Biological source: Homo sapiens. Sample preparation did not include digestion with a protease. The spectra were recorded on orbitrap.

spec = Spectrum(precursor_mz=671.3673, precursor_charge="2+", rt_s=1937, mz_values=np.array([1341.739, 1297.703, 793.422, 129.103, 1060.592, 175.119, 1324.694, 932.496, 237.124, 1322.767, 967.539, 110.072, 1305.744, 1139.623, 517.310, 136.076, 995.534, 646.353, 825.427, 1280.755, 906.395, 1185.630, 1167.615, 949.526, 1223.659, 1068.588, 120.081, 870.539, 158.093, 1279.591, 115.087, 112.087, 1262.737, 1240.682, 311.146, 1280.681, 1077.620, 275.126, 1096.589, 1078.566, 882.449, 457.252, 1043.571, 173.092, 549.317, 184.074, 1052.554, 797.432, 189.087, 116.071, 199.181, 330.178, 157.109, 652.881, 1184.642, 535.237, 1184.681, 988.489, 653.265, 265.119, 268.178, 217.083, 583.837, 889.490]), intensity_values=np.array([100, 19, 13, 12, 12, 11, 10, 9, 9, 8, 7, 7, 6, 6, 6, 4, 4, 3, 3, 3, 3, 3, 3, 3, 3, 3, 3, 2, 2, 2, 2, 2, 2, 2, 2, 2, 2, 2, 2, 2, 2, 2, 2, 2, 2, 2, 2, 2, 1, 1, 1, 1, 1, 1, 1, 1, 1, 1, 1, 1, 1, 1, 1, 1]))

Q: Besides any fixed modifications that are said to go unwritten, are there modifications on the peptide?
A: Nope.

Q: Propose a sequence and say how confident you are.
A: TYKRFEGLTAR
ID confidence: firm, 99%

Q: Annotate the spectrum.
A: 175.12 -> y(1), 517.31 -> y(5), 646.35 -> y(6), 793.42 -> y(7), 949.53 -> y(8), 1077.62 -> y(9), 1240.68 -> y(10), 265.12 -> b(2), 549.32 -> b(4), 825.43 -> b(6), 882.45 -> b(7), 995.53 -> b(8), 1096.59 -> b(9), 1167.62 -> b(10), 157.11 -> y(1)-H2O, 158.09 -> y(1)-NH3, 330.18 -> y(3)-NH3, 932.50 -> y(8)-NH3, 1060.59 -> y(9)-NH3, 1223.66 -> y(10)-NH3, 1078.57 -> b(9)-H2O, 237.12 -> a(2), 797.43 -> a(6), 967.54 -> a(8), 1068.59 -> a(9), 1139.62 -> a(10), 1341.74 -> parent, 112.09 -> imm(R-NH3), 120.08 -> imm(F), 136.08 -> imm(Y)